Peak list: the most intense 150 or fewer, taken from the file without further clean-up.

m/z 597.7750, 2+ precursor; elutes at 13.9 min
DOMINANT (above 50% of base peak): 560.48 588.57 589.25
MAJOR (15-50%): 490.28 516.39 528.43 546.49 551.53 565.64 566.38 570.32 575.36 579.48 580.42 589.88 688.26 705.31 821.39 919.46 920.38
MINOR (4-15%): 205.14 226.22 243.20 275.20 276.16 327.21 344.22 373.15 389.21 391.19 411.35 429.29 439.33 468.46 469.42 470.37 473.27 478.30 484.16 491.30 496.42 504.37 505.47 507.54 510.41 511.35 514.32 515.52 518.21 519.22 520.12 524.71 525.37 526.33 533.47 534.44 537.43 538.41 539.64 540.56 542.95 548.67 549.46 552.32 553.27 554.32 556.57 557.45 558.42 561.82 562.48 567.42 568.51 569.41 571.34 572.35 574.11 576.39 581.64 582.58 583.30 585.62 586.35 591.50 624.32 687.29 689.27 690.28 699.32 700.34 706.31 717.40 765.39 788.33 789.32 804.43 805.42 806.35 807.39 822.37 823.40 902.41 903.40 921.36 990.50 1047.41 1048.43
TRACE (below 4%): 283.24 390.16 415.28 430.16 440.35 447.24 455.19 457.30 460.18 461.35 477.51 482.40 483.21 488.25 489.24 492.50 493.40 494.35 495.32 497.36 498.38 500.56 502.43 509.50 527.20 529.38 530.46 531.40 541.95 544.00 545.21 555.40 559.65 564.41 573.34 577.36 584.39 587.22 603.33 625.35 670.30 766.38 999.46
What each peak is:
205.14 b2
275.20 y3
276.16 b3
373.15 b4-18
389.21 y4
390.16 y4 M+1
391.19 b4
460.18 b5-18
473.27 y5-17
478.30 b5
490.28 y5
491.30 y5 M+1
524.71 b10^2 or y11^2
560.48 b11^2
586.35 y6-17
587.22 y6-17 M+1
588.57 parent-18^2
603.33 y6
687.29 b7-18
688.26 b7-17
689.27 b7-17 M+1
705.31 b7
706.31 b7 M+1
717.40 y7
788.33 b8-18
804.43 y8
805.42 y8 M+1
806.35 b8
807.39 b8 M+1
903.40 b9-17
919.46 y9
920.38 b9
921.36 b9 M+1
990.50 y10
1048.43 b10
Candidate: M[+15.9949]GADSNITNKAG
Certainty: 99%
PTMs: oxidation on M1
Calculated mass: 1193.5347 Da
Error: +0.7 ppm
Matched intensity: 35%
Backbone bonds with an ion: 10 of 11
Precursor neutral mass: 1193.535 Da
Order not shown by the fragments: M1-G2

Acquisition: Experimental condition: run type: standard; material: synthetic tryptic peptide pool. Note that the data were acquired on Orbitrap Fusion ETD with CID fragmentation. Fragment m/z values are accurate only to about 0.5. Sample: chemically synthesised peptides.